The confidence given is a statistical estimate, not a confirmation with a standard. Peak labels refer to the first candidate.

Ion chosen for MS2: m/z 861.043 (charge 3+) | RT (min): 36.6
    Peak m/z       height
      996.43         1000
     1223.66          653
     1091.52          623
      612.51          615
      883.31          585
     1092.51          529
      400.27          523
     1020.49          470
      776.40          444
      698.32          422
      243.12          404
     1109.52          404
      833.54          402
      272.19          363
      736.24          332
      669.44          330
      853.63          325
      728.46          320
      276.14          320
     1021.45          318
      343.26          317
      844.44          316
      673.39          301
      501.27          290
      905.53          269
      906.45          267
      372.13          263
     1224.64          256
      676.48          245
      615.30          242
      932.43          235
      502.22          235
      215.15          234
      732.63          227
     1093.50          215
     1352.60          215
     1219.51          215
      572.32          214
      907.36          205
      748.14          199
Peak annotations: 400.27 is y3, 501.27 is y4, 572.32 is y5, 673.39 is y6, 776.40 is y7, 905.53 is y8, 1020.49 is y9, 1091.52 is y10, 1219.51 is y11, 996.43 is b19-H2O^2, 732.63 is b15-H3PO4^2 or y13^2, 1021.45 is y9 M+1, 1092.51 is y10 M+1
Possible identities:
1. SGT[+79.9663]PPRPGSVTNMQADECTATPQR: 25%
2. S[+79.9663]GTPPRPGSVTNMQADECTATPQR: 20%
3. SGTPPRPGS[+79.9663]VTNMQADECTATPQR: 15%
4. something else: 40%
The peaks do not settle the modification site.

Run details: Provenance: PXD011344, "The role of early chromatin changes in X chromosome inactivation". Sample from Mus musculus. Enzyme: trypsin. Spectra were acquired by HCD fragmentation; the instrument was Orbitrap Fusion. MS2 resolution: low (0.5 m/z tolerance).